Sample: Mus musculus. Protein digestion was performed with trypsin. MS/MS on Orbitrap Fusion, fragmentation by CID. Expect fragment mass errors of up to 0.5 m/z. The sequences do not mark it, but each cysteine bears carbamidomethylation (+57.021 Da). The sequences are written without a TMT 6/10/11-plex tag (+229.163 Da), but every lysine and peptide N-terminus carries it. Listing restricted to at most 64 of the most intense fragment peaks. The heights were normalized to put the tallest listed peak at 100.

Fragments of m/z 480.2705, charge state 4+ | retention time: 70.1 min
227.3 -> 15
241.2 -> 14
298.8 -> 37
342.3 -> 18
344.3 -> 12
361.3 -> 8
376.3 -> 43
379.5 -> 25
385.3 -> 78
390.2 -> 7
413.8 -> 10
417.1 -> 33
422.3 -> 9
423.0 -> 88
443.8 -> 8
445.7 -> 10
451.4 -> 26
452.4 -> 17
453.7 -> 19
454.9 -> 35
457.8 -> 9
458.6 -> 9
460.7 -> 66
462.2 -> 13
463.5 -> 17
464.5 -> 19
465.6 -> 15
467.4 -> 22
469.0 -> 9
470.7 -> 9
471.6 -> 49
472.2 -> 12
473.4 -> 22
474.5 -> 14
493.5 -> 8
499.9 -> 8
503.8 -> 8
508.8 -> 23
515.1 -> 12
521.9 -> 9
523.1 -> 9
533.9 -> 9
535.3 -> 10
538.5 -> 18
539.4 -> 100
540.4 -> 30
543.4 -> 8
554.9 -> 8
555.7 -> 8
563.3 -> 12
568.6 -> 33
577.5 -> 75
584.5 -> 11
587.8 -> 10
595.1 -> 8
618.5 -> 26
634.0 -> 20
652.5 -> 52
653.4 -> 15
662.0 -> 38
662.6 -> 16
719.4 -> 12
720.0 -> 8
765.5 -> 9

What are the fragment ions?
298.8 → b3^2
342.3 → b4^2
344.3 → b1
376.3 → y1
385.3 → b8^3
423.0 → b9^3
460.7 → b10^3
508.8 → b7^2 or y6^2
539.4 → y2
540.4 → y2 M+1
577.5 → b8^2
618.5 → y8^2
634.0 → b9^2
652.5 → y3
653.4 → y3 M+1
662.0 → y9^2
719.4 → y10^2
765.5 → y4

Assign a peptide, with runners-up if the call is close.
NHDSGYLHLLYK [confident]

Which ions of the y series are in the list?
y1, y2, y3, y4, y8, y9 and y10.